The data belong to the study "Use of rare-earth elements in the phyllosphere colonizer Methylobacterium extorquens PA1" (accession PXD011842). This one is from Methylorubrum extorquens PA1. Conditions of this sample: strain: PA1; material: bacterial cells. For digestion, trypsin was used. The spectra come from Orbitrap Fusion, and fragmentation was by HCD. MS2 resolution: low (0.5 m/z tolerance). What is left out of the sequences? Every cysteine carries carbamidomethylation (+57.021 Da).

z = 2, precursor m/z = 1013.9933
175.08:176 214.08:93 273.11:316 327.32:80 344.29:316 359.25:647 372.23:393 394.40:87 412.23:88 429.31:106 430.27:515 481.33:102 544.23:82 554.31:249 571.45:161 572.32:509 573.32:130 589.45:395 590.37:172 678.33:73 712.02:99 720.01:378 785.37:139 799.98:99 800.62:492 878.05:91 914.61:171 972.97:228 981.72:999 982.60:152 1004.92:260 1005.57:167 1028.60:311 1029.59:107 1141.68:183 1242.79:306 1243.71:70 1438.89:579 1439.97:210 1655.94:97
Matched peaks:
175.08: y1
273.11: b3
344.29: a4
359.25: y3
372.23: b4
412.23: b5-NH3
429.31: b5
430.27: y4
571.45: b6-H2O or y10++
572.32: b6-NH3
573.32: b6-NH3 13C
589.45: b6
720.01: y13++
785.37: b8
799.98: y14++
800.62: y7
878.05: y16++
914.61: y8
981.72: b10-H2O
1004.92: prec-H2O++
1028.60: y9
1029.59: y9 13C
1141.68: y10
1242.79: y11
1243.71: y11 13C
1438.89: y13
1439.97: y13 13C
1655.94: y15
Proposed peptide: ASNVGCPVTLNNPLCAPSR (confidence 99%)
Calculated mass: 2025.9724 Da
Precursor mass error: -0.2 ppm
Intensity explained: 84%
Cleavages seen: 12 of 18
Protein match: Septum site-determining protein MinD (minD, A0A1S1P9K6)
Residues: 218-236
Organism: Methylorubrum extorquens
Neutral mass: 2025.972 Da